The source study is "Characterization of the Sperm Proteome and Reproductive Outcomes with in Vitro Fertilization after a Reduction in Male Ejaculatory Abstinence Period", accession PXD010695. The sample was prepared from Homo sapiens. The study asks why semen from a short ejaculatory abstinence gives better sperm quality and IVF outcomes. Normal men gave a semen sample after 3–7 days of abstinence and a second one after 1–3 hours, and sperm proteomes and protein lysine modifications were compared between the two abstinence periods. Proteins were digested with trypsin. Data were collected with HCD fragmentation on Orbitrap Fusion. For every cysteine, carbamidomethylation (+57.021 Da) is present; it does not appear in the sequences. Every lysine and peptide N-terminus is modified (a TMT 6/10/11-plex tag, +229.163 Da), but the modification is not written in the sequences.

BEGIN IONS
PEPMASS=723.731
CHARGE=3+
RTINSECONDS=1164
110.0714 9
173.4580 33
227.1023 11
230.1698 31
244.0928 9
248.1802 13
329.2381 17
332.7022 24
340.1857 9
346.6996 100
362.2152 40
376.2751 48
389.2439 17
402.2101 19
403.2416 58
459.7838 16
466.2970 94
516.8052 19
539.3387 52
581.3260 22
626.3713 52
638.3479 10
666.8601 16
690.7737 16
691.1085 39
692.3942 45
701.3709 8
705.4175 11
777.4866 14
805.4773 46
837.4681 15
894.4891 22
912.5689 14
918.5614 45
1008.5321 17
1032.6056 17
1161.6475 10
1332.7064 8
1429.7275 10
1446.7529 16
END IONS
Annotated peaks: 110.0714: imm. H, 227.1023: internal-PE, 230.1698: cleaved tag, 244.0928: internal-NE, 329.2381: b1, 340.1857: internal-PEI, 346.6996: b4(2+), 362.2152: y4(2+), 376.2751: y1, 403.2416: b5(2+), 459.7838: b6(2+), 466.2970: b2, 516.8052: b7(2+), 539.3387: y2, 581.3260: b8(2+), 626.3713: y3, 638.3479: b9(2+), 666.8601: b10(2+), 692.3942: b4, 705.4175: y4-H2O, 777.4866: a5, 805.4773: b5, 837.4681: y5, 894.4891: y6, 918.5614: b6, 1008.5321: y7, 1032.6056: b7, 1161.6475: b8, 1332.7064: b10, 1429.7275: b11-NH3, 1446.7529: b11
Best hit: VHPEIINENGNPSYK
How sure: 99%
Monoisotopic mass: 2168.1632 Da; Share of listed intensity explained: 83%; Bonds covered: 13 of 14; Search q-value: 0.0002; Organism: Homo sapiens; Measured neutral mass: 2168.171 Da